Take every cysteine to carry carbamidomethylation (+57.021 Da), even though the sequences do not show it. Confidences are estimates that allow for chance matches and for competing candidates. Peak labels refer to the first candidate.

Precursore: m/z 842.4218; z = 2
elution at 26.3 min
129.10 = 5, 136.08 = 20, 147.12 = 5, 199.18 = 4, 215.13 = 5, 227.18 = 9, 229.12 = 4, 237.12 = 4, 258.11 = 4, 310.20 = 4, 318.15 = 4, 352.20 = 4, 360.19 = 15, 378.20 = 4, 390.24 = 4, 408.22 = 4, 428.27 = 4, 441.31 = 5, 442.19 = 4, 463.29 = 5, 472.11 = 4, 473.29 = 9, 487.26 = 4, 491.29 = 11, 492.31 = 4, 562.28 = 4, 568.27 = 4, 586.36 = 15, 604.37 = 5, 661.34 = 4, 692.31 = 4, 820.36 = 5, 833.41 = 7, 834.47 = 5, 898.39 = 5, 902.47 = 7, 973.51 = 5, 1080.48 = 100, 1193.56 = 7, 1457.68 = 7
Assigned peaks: y8 (1080.48); immonium Y (136.08); internal LYT-H2O (360.19); b5-H2O (586.36); b4 (491.29); parent-H2O^2+ (833.41); y9 (1193.56); y11 (1457.68); b5 (604.37); y6 (820.36); a2 (199.18); internal LYT (378.20); b3 (390.24); y4 (562.28)
Candidate: LLYTIPYEENCLR, 99%
PTMs: only the fixed ones
Monoisotopic mass: 1682.8338 Da
Error: -2.8 ppm
Share of listed intensity explained: 63%
Bond coverage: 6 of 12
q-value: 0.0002
Measured neutral mass: 1682.829 Da
Stretches of unproven order: P6-Y7, N10-R13

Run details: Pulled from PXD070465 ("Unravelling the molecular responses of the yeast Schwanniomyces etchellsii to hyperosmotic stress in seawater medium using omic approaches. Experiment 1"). Recorded for this sample: organism: Schwanniomyces etchellsii; strain: CECT 11406; material: yeast cells. Protein digestion was performed with trypsin. MS instrument: TripleTOF 6600+.